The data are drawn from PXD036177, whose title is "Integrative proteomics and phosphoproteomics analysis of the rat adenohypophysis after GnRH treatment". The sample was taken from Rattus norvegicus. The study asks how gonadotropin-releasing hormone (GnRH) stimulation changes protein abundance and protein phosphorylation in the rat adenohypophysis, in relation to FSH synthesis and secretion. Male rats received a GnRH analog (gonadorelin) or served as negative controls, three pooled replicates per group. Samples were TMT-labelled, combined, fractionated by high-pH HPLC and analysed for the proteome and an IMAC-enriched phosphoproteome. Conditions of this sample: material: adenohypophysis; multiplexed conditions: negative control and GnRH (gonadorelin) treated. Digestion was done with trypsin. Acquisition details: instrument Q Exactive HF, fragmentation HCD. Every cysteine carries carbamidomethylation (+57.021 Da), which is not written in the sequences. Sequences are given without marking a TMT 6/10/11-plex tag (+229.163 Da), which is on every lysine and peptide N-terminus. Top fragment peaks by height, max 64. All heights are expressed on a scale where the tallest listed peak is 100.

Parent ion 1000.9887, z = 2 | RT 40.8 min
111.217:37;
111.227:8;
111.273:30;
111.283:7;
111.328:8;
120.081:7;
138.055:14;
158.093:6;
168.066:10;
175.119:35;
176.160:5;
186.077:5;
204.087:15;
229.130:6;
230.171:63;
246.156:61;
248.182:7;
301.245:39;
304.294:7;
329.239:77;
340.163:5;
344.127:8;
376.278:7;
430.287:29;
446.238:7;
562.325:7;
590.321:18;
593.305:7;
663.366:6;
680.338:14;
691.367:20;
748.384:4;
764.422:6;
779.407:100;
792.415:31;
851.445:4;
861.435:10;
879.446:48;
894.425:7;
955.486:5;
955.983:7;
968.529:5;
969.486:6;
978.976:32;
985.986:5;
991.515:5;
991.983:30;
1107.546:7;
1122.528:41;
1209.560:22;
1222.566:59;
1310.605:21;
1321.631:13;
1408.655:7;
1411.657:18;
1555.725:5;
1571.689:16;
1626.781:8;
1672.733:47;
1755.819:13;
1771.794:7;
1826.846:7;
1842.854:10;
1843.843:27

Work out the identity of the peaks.
mz,ion
175.119,y1 +R
246.156,y2 +A
446.238,y4 +AE
593.305,y5 +F
680.338,y6 +S
779.407,y7 +V
894.425,y8 +D
1122.528,y10 +PM
1209.560,y11 +S
1310.605,y12 +T
1411.657,y13 +T
1571.689,y14 +C
1672.733,y15 +T
329.239,b1 +V
430.287,b2 +T
590.321,b3 +C
691.367,b4 +T
792.415,b5 +T
879.446,b6 +S
1107.546,b8 +PM
1222.566,b9 +D
1321.631,b10 +V
1555.725,b12 +SF
1626.781,b13 +A
1755.819,b14 +E
1826.846,b15 +A
158.093,y1-NH3
229.130,y2-NH3
861.435,b6-H2O
301.245,a1
562.325,a3
663.366,a4
764.422,a5
991.983,p-H2O²⁺
344.127,int PMD
120.081,imm. F
230.171,cleaved tag

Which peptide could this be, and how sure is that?
1) VTCTTSPMDVSFAEAR 99%

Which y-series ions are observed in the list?
y1, y2, y4, y5, y6, y7, y8, y10, y11, y12, y13, y14 and y15.